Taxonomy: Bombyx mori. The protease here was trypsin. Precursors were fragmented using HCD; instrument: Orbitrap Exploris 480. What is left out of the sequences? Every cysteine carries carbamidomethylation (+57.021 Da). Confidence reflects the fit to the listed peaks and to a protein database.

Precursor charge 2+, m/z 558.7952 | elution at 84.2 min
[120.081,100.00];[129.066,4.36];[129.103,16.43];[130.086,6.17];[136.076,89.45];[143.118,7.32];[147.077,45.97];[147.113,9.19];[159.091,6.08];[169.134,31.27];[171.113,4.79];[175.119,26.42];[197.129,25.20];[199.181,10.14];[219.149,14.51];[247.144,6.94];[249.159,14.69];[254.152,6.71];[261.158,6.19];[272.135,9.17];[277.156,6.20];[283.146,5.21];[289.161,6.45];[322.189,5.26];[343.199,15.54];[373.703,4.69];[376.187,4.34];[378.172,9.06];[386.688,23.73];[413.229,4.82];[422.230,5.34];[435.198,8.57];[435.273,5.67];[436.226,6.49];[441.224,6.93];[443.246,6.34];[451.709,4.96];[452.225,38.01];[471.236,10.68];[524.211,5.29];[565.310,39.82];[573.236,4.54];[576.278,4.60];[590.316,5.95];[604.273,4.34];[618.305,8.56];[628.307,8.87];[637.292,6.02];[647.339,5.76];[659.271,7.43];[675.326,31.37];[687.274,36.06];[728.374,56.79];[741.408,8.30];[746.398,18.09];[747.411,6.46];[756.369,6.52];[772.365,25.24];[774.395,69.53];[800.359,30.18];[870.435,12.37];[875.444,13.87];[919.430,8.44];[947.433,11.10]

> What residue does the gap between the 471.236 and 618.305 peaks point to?
Observed difference: 147.069. Matching residue: phenylalanine (F). Residue mass: 147.068.

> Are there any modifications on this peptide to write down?
None.

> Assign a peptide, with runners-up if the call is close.
- VAYHFGVPVGA	99%

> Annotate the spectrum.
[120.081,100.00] imm F;[129.066,4.36] y(2)-H2O;[129.103,16.43] n/a;[130.086,6.17] n/a;[136.076,89.45] imm Y;[143.118,7.32] a(2);[147.077,45.97] y(2);[147.113,9.19] n/a;[159.091,6.08] n/a;[169.134,31.27] n/a;[171.113,4.79] b(2);[175.119,26.42] n/a;[197.129,25.20] n/a;[199.181,10.14] n/a;[219.149,14.51] n/a;[247.144,6.94] n/a;[249.159,14.69] n/a;[254.152,6.71] int(GVP);[261.158,6.19] n/a;[272.135,9.17] n/a;[277.156,6.20] n/a;[283.146,5.21] n/a;[289.161,6.45] n/a;[322.189,5.26] n/a;[343.199,15.54] y(4);[373.703,4.69] n/a;[376.187,4.34] n/a;[378.172,9.06] n/a;[386.688,23.73] n/a;[413.229,4.82] n/a;[422.230,5.34] n/a;[435.198,8.57] n/a;[435.273,5.67] n/a;[436.226,6.49] b(8) 2+;[441.224,6.93] int(HFGV);[443.246,6.34] n/a;[451.709,4.96] n/a;[452.225,38.01] n/a;[471.236,10.68] b(4);[524.211,5.29] n/a;[565.310,39.82] n/a;[573.236,4.54] n/a;[576.278,4.60] n/a;[590.316,5.95] n/a;[604.273,4.34] n/a;[618.305,8.56] b(5);[628.307,8.87] n/a;[637.292,6.02] n/a;[647.339,5.76] n/a;[659.271,7.43] n/a;[675.326,31.37] b(6);[687.274,36.06] n/a;[728.374,56.79] n/a;[741.408,8.30] n/a;[746.398,18.09] a(7);[747.411,6.46] n/a;[756.369,6.52] n/a;[772.365,25.24] n/a;[774.395,69.53] b(7);[800.359,30.18] n/a;[870.435,12.37] n/a;[875.444,13.87] n/a;[919.430,8.44] n/a;[947.433,11.10] n/a

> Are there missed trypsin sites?
Zero.

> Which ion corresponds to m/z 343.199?
At m/z 343.199: y(4), corresponding to the last 4 residues (PVGA), charge 1+.

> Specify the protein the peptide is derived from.
Vitellogenin (VG, Q27309), residues 226 to 236 (not unique: other genes encoding it, 1).

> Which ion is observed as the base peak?
Assignment for m/z 120.081: imm F, i.e. the immonium ion of phenylalanine.